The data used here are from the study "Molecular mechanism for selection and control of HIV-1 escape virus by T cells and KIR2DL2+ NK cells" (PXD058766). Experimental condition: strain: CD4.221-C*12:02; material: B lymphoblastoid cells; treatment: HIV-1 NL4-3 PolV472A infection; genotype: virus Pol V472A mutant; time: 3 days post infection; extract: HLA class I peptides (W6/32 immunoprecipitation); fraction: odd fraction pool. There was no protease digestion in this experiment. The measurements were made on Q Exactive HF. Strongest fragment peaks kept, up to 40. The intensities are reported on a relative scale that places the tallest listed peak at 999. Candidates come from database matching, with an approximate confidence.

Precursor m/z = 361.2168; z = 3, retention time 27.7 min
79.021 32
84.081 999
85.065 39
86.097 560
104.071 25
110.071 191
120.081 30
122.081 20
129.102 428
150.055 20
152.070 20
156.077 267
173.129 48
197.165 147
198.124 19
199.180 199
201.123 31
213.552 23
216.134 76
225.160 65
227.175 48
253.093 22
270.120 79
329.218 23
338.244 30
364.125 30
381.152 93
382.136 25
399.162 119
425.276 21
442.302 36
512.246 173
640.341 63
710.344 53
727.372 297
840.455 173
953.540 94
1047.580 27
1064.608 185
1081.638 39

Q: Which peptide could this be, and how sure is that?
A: KIISKIENH
Match confidence: 99%
Not ruled out: none close

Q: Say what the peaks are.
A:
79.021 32 unassigned
84.081 999 immonium K-NH3
85.065 39 unassigned
86.097 560 immonium L/I
104.071 25 unassigned
110.071 191 immonium H
120.081 30 unassigned
122.081 20 unassigned
129.102 428 unassigned
150.055 20 unassigned
152.070 20 unassigned
156.077 267 y1
173.129 48 IS-CO internal
197.165 147 unassigned
198.124 19 SK-H2O internal
199.180 199 II-CO internal
201.123 31 IS internal
213.552 23 unassigned
216.134 76 SK internal
225.160 65 b2-NH3
227.175 48 II internal
253.093 22 y2-NH3
270.120 79 y2
329.218 23 ISK internal
338.244 30 b3-NH3
364.125 30 unassigned
381.152 93 y3-H2O
382.136 25 y3-NH3
399.162 119 y3
425.276 21 b4-NH3
442.302 36 b4
512.246 173 y4
640.341 63 y5
710.344 53 y6-NH3
727.372 297 y6
840.455 173 y7
953.540 94 y8
1047.580 27 unassigned
1064.608 185 unassigned
1081.638 39 precursor